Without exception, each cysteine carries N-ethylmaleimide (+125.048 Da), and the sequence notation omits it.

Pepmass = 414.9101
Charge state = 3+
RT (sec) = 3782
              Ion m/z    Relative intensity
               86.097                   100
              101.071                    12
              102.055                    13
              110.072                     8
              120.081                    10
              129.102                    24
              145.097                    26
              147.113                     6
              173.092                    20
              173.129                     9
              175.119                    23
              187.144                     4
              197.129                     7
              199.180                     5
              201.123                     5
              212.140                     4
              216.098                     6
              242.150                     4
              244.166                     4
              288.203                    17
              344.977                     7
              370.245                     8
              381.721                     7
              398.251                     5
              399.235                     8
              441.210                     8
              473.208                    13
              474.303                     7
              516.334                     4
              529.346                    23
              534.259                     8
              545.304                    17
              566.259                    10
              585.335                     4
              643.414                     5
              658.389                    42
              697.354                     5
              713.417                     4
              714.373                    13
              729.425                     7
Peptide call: KIQSQEIQIR
Estimated probability: 0.99
Lower-ranked matches: nothing close
Modifications: none | Elemental formula: C53H95N17O17 | Precursor error: -0.6 ppm | Explained intensity: 55% | Bonds covered: 5 of 9 | Source protein: Dynein heavy chain, cytoplasmic (Dhc64C, P37276) | Position in protein: 3239-3248 | Measured neutral mass: 1241.708 Da | Residues whose order the peaks leave open: K1-Q3, S4-Q5, I7-Q8
Marked peaks: immonium L/I (86.097) | y5 (658.389) | y4 (529.346) | y1 (175.119) | y2 (288.203) | immonium E (102.055) | b6 (714.373) | immonium Q (101.071) | b3 (370.245) | y3-NH3 (399.235) | internal QS (216.098) | b6-NH3 (697.354) | y3-H2O (398.251) | b5 (585.335) | internal IQ (242.150)

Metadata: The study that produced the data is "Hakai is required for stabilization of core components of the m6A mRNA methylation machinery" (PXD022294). In terms of species, the sample is from Drosophila melanogaster. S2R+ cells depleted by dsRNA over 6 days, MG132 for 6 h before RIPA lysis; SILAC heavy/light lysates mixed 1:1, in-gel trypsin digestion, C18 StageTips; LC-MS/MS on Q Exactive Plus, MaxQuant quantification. Sample conditions: strain: S2R+; material: cells; genotype: control knockdown (lacZ dsRNA). Digestion of the proteins employed trypsin. Fragmentation was carried out by HCD, with Q Exactive Plus as the instrument.